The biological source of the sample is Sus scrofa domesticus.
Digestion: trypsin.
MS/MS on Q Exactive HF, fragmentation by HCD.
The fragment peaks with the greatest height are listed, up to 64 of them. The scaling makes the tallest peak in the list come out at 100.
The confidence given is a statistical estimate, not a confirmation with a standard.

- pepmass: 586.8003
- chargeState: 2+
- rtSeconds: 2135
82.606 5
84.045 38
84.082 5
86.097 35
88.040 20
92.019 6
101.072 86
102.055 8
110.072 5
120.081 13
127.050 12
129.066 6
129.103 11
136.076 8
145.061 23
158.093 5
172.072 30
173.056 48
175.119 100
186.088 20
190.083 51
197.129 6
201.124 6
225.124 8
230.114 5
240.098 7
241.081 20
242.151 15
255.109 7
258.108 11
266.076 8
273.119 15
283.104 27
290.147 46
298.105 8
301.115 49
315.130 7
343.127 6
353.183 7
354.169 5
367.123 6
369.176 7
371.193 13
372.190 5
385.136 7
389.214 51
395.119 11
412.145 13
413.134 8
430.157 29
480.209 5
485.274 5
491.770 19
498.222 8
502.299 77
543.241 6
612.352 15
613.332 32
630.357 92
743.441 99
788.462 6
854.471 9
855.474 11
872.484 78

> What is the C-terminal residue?
Arginine (R)

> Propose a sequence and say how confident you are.
DGQELQLVDR
Assignment confidence: 0.99

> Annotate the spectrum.
84.05 -> imm(E-H2O), 86.10 -> imm(L/I), 88.04 -> a1, 101.07 -> imm(Q), 102.06 -> imm(E), 145.06 -> a2, 158.09 -> y1-NH3, 173.06 -> b2, 175.12 -> y1, 186.09 -> internal GQ, 230.11 -> internal QE-CO, 240.10 -> internal QE-H2O, 242.15 -> internal LQ, 258.11 -> internal QE, 273.12 -> a3, 283.10 -> b3-H2O, 290.15 -> y2, 301.12 -> b3, 315.13 -> internal GQE, 353.18 -> internal QEL-H2O, 371.19 -> internal QEL, 372.19 -> y3-NH3, 389.21 -> y3, 412.15 -> b4-H2O, 413.13 -> b4-NH3, 430.16 -> b4, 485.27 -> y4-NH3, 491.77 -> y8-H2O^2, 502.30 -> y4, 543.24 -> b5, 612.35 -> y5-H2O, 613.33 -> y5-NH3, 630.36 -> y5, 743.44 -> y6, 854.47 -> y7-H2O, 872.48 -> y7

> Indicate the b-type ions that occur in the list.
b2, b3, b4 and b5.

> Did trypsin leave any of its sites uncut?
No, none.

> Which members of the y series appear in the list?
y1, y2, y3, y4, y5, y6 and y7.